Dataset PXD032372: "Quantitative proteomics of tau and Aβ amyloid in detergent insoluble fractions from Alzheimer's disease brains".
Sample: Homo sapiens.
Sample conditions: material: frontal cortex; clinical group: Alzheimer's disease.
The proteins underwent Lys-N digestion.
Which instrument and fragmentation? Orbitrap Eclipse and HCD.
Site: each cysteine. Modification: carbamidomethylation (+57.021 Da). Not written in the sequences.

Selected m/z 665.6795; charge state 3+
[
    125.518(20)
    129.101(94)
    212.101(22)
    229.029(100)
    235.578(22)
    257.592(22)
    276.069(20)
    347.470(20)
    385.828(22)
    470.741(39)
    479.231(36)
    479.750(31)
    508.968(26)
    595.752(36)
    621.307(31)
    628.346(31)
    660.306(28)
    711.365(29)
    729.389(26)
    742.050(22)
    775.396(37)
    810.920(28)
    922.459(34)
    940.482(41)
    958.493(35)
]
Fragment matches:
628.346 → b7
729.389 → b8
958.493 → b10
479.750 → b10(2+)
775.396 → b16(2+)
810.920 → b17(2+)
940.482 → b20(2+)
470.741 → b10-H2O(2+)
Putative peptide: KQAAASATQTIAAAQHAASTP
How sure: 90%
Next best: -
Modified residues: none; Theoretical neutral mass: 1994.0181 Da; Precursor mass error: -0.7 ppm; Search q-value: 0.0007; From protein: Talin-1 (TLN1, Q9Y490); Location: 922-942